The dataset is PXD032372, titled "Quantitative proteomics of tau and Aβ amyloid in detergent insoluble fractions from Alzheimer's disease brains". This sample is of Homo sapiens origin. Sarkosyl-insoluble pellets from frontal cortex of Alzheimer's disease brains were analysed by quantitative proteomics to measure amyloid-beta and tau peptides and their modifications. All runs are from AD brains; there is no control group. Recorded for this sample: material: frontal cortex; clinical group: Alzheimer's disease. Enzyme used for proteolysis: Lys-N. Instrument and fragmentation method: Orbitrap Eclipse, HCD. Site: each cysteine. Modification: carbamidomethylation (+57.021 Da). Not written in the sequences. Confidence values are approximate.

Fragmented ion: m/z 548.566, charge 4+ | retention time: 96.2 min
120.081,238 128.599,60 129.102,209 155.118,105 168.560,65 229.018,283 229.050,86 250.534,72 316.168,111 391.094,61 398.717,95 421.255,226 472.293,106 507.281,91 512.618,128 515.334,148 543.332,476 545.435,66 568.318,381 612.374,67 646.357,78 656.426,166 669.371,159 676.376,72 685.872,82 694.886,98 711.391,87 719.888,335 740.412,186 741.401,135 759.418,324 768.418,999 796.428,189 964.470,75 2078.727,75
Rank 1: KVMLALPSVRQIDATFVRF (near certain, 99%)
Elemental formula: C101H167N27O25S | Monoisotopic mass: 2190.2347 Da | Matched intensity: 69% | Backbone bonds with an ion: 10 of 18 | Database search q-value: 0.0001 | Observed mass: 2190.235 Da | Residues the ladder does not order: K1-L4, V9-Q11, I12-D13, V17-F19
Peak labels: 421.255 (y3), 568.318 (y4), 669.371 (y5), 740.412 (y6), 676.376 (y11++), 719.888 (y12++), 768.418 (y13++), 512.618 (y13+++), 472.293 (b4), 543.332 (b5), 656.426 (b6), 612.374 (b11++), 711.391 (y12-NH3++), 759.418 (y13-H2O++), 515.334 (a5), 316.168 (MLA internal), 120.081 (immonium F)